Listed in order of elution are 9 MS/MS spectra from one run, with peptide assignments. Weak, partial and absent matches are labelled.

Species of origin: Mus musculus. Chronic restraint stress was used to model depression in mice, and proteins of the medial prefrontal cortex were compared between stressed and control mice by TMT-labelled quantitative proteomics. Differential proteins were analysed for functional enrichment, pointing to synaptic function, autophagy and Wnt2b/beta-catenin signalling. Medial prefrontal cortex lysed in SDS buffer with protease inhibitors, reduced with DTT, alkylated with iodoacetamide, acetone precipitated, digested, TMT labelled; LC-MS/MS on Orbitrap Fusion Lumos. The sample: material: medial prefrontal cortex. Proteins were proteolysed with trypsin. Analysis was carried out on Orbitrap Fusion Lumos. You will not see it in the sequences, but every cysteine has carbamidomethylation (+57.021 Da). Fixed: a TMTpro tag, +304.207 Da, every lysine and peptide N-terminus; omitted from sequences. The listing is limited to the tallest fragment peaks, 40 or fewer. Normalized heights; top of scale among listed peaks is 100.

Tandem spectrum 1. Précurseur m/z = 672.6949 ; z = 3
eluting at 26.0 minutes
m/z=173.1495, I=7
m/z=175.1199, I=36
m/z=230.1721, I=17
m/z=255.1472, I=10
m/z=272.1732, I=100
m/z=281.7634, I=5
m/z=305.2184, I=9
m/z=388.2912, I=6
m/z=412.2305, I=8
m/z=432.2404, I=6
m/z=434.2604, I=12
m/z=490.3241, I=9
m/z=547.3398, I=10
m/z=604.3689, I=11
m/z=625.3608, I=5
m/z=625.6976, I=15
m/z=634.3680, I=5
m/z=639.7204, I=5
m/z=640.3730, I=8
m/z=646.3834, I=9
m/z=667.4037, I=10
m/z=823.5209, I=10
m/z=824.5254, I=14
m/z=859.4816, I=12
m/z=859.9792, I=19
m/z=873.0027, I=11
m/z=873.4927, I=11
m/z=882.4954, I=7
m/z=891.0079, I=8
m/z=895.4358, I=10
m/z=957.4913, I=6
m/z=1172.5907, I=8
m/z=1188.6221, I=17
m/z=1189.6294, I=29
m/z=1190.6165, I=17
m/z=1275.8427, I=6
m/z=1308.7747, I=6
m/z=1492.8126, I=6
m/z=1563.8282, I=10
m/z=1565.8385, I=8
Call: no reliable match
Precursor neutral mass: 2015.063 Da

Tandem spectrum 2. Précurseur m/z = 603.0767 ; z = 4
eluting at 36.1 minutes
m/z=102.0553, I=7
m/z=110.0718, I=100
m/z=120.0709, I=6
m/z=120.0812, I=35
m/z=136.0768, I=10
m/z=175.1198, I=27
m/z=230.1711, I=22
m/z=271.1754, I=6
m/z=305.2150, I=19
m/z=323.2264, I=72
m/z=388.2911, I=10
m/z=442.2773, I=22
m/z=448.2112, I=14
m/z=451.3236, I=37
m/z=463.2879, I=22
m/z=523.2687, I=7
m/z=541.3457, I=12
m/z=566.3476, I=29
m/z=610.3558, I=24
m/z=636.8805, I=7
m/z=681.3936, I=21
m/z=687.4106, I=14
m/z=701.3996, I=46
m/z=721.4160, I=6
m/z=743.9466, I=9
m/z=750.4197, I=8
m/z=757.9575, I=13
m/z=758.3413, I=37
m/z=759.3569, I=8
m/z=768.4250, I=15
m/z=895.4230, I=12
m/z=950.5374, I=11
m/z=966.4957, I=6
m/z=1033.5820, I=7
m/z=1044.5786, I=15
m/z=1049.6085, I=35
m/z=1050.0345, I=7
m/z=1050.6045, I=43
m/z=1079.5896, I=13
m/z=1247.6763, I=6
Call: no confident match
Precursor neutral mass: 2408.278 Da

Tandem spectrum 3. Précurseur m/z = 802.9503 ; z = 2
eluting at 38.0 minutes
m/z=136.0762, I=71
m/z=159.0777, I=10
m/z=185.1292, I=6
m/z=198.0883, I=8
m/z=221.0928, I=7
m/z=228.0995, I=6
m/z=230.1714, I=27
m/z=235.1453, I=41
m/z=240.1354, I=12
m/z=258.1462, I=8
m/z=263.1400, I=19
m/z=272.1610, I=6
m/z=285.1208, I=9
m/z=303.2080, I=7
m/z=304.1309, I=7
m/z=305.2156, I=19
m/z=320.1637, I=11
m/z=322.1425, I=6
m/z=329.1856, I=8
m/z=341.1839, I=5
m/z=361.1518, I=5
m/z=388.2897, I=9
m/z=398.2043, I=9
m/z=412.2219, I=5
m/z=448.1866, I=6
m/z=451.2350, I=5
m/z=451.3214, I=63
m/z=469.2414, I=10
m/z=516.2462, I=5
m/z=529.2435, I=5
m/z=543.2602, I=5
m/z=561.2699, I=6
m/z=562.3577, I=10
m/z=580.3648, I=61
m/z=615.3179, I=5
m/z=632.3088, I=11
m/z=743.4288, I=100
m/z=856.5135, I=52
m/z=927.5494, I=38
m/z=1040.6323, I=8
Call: unknown
Precursor neutral mass: 1603.886 Da

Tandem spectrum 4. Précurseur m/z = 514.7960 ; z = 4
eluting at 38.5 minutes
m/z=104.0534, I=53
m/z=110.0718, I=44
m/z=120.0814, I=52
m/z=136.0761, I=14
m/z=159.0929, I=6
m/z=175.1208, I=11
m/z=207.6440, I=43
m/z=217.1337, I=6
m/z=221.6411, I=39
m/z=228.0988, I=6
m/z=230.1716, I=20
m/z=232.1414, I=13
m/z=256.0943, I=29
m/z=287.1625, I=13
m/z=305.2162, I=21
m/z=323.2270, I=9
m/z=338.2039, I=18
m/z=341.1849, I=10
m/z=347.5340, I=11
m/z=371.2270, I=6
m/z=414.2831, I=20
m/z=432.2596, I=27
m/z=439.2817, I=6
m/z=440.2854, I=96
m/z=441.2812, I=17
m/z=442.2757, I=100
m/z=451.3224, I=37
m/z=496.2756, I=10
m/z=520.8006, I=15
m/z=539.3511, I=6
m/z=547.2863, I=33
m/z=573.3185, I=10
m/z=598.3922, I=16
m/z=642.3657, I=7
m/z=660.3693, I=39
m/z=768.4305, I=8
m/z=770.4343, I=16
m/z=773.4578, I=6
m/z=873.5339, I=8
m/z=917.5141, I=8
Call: unassigned
Precursor neutral mass: 2055.155 Da

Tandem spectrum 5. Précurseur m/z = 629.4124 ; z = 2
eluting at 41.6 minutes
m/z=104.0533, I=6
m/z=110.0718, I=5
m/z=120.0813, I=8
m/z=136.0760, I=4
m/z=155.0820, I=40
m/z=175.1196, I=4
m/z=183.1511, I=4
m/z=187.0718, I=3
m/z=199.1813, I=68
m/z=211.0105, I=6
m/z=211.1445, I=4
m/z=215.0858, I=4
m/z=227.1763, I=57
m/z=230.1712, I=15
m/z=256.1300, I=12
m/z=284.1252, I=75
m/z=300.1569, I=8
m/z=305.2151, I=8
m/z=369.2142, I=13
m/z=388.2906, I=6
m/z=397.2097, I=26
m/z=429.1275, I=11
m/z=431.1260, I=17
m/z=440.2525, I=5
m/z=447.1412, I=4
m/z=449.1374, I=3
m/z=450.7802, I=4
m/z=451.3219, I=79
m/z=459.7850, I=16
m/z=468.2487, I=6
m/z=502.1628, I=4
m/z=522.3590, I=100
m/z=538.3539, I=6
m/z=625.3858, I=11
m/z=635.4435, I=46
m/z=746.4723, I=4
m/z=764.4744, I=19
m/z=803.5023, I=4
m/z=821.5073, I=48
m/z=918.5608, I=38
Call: no reliable match
Precursor neutral mass: 1256.810 Da

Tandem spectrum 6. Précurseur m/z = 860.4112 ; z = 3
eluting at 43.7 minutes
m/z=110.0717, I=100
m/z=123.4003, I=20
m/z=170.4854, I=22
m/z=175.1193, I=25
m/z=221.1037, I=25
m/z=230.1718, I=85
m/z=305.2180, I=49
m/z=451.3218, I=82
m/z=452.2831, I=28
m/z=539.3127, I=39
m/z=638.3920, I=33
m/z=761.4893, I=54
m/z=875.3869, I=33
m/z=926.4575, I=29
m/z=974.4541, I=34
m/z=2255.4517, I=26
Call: no confident match
Precursor neutral mass: 2578.212 Da

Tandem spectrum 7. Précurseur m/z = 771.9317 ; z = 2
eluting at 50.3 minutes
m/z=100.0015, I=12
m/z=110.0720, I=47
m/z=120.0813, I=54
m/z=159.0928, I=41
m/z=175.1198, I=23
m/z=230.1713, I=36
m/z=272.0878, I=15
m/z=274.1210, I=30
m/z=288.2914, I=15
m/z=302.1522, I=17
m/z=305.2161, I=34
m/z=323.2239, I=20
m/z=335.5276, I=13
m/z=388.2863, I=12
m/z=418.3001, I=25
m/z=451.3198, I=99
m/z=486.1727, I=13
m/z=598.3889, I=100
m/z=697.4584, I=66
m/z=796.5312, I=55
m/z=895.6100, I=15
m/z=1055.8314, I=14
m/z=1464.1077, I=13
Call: no reliable match
Precursor neutral mass: 1541.849 Da

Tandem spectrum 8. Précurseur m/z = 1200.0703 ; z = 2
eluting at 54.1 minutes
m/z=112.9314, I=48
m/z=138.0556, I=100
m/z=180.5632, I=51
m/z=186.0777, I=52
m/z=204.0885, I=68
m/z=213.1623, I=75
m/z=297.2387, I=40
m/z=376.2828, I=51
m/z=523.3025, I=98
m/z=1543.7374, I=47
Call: none found
Precursor neutral mass: 2398.126 Da

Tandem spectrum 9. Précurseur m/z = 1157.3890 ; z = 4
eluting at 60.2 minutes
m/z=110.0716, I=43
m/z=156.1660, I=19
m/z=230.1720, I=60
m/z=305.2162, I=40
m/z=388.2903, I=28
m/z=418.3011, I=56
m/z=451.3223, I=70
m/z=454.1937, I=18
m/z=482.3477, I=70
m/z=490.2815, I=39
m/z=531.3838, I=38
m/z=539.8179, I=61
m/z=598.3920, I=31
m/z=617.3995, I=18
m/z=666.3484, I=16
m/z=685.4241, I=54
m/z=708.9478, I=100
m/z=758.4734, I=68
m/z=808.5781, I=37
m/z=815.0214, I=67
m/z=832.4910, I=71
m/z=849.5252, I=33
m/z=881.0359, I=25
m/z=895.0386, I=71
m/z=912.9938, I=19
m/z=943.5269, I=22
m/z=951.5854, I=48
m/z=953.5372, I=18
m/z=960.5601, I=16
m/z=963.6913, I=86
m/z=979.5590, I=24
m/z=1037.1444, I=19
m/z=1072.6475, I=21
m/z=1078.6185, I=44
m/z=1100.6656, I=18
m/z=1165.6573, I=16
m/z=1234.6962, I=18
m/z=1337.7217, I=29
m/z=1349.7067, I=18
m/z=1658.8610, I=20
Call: none found
Precursor neutral mass: 4625.527 Da